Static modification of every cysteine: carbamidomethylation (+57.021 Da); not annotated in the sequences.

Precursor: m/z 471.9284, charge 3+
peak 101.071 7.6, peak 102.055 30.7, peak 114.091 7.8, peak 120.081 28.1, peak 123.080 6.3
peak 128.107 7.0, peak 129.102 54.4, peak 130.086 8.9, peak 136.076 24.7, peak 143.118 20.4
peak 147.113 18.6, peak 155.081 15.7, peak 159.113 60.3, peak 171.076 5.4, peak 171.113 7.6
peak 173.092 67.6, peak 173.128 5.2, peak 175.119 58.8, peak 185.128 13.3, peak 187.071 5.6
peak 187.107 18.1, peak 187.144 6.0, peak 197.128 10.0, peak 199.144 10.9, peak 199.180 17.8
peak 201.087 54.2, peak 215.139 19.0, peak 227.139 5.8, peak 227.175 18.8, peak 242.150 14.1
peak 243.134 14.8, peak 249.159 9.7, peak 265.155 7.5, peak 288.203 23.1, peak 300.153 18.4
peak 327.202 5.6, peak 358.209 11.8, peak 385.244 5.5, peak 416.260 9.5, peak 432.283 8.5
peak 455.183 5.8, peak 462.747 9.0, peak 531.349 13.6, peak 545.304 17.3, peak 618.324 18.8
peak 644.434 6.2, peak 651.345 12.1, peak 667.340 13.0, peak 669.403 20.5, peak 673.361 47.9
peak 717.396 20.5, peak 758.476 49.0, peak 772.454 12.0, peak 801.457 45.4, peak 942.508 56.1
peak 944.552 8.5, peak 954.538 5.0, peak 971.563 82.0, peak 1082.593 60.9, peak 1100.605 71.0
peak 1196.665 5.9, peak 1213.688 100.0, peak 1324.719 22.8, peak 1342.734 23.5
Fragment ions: {"1213.69": "y10", "971.56": "y8", "1100.61": "y9", "173.09": "a2", "1082.59": "y9-18", "175.12": "y1", "201.09": "b2", "673.36": "y5", "801.46": "y6", "102.06": "E immonium", "1342.73": "y11", "1324.72": "y11-18", "143.12": "GL-28 internal", "215.14": "EI-28 internal", "300.15": "IEG internal", "545.30": "y4", "243.13": "EI internal", "242.15": "LQ internal", "416.26": "y3", "101.07": "Q immonium", "171.11": "GL internal", "1196.67": "y10-17", "187.07": "EG internal", "954.54": "y8-17"}
Best match: AEIEGLKQELQR
Confidence: 99%
Alternative assignments: none
Modifications: none | Calculated monoisotopic mass: 1412.7623 Da | Mass error: +0.7 ppm | Share of listed intensity explained: 55% | Backbone bonds with an ion: 9 of 11 | Measured neutral mass: 1412.763 Da | Residues whose order the peaks leave open: G5-L6, L10-Q11

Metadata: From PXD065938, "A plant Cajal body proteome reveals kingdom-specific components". Taxonomy: Nicotiana benthamiana. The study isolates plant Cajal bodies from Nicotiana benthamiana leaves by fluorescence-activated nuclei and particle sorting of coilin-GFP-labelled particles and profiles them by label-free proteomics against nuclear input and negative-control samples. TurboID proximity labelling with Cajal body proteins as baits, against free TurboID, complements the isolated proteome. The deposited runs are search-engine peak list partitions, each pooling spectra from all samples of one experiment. Sample details: material: leaf nuclear fractions and isolated Cajal bodies; extract: fluorescence-activated sorted nuclei and particles, crosslink reversed; method: label-free, Orbitrap Exploris 480, top20 HCD; pooled peak list. Cleaved with trypsin. Processing: isotope clusters collapsed and converted to charge 1; other peaks left as measured.